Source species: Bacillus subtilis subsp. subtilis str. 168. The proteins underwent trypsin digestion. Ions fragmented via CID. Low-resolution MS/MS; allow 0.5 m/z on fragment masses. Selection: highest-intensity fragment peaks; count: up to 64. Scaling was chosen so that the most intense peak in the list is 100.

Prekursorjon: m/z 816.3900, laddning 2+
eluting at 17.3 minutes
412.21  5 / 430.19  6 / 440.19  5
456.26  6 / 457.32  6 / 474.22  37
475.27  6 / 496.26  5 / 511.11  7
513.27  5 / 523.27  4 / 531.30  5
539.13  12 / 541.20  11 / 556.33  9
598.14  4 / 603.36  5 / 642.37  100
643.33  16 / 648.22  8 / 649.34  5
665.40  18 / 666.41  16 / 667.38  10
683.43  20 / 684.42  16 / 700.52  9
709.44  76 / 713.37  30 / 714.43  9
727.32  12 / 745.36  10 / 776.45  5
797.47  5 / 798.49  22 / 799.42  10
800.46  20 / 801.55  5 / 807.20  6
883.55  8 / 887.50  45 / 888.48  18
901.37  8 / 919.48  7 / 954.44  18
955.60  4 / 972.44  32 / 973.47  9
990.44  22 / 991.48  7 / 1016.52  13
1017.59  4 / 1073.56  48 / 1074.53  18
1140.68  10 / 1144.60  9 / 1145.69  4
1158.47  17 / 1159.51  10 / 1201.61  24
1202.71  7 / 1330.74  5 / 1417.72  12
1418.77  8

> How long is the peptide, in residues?
Peptide length = 17 residues.

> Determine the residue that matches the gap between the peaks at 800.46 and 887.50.
Peak-to-peak difference 87.04; matches serine (S), residue mass 87.03.

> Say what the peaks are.
456.26 y4-H2O; 474.22 y4; 475.27 y4 M+1; 531.30 a6; 541.20 b6-H2O; 642.37 y6; 643.33 y6 M+1; 700.52 y15-H2O²⁺; 709.44 y15²⁺; 713.37 y7; 714.43 y7 M+1; 727.32 b8-H2O; 745.36 b8; 800.46 y8; 801.55 y8 M+1; 887.50 y9; 888.48 y9 M+1; 901.37 b10-H2O; 919.48 b10; 972.44 b11-H2O; 973.47 b11-H2O M+1; 990.44 b11; 991.48 b11 M+1; 1016.52 y10; 1017.59 y10 M+1; 1073.56 y11; 1074.53 y11 M+1; 1144.60 y12; 1145.69 y12 M+1; 1158.47 b13; 1159.51 b13 M+1; 1201.61 y13; 1202.71 y13 M+1; 1330.74 y14; 1417.72 y15; 1418.77 y15 M+1

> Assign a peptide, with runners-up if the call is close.
TISEGAGESSAPAPTEK [high]

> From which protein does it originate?
Dihydrolipoyllysine-residue succinyltransferase component of 2-oxoglutarate dehydrogenase complex (odhB, P16263), residues 74 to 90.

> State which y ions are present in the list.
y4, y6, y7, y8, y9, y10, y11, y12, y13, y14 and y15.

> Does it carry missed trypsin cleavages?
No missed sites.

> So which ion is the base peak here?
The peak at m/z 642.37 belongs to y6, i.e. the last 6 residues (PAPTEK), charge 1+.